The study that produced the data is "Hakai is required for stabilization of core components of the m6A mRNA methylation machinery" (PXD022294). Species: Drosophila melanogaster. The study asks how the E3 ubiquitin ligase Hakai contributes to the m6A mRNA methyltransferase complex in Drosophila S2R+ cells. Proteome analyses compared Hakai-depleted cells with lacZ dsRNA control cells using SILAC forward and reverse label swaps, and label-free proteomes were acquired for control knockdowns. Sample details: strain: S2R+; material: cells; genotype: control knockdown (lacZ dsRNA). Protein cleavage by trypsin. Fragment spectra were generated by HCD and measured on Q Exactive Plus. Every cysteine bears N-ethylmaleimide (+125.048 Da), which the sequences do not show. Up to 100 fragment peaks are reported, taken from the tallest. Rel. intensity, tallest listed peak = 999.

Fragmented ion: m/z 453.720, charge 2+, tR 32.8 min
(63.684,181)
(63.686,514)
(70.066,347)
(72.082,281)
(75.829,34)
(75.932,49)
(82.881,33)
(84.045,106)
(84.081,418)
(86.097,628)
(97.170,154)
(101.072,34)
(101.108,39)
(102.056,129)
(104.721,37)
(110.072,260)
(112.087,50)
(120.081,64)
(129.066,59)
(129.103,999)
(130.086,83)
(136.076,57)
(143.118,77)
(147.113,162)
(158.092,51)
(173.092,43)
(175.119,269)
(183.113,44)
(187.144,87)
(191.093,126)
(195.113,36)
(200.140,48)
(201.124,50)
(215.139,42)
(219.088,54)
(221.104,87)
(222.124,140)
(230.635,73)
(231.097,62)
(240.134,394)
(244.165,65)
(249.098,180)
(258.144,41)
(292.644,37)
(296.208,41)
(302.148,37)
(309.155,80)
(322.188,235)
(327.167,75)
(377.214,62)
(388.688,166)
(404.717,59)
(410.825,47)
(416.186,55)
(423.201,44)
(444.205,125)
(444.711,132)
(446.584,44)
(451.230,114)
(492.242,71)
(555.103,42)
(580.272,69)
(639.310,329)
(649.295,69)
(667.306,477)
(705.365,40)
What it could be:
  (pyro)-QKSEEFR: 0.99
Modifications: cyclisation to pyroglutamate on the N-terminus | Bonds covered: 5 of 6 | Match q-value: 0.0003 | Source protein: GH16847p (Tbc1d8-9, Q9VP46)
Peak labels: a1 84.045, immonium K-NH3 84.081, immonium Q 101.072, immonium K 101.108, immonium E 102.056, immonium R-NH3 112.087, immonium F 120.081, y1-NH3 158.092, y1 175.119, b2-H2O 222.124, b2 240.134, b3-H2O 309.155, y2 322.188, b3 327.167, parent-H2O^2+ 444.711, y3 451.230, y4 580.272, y5-H2O 649.295, y5 667.306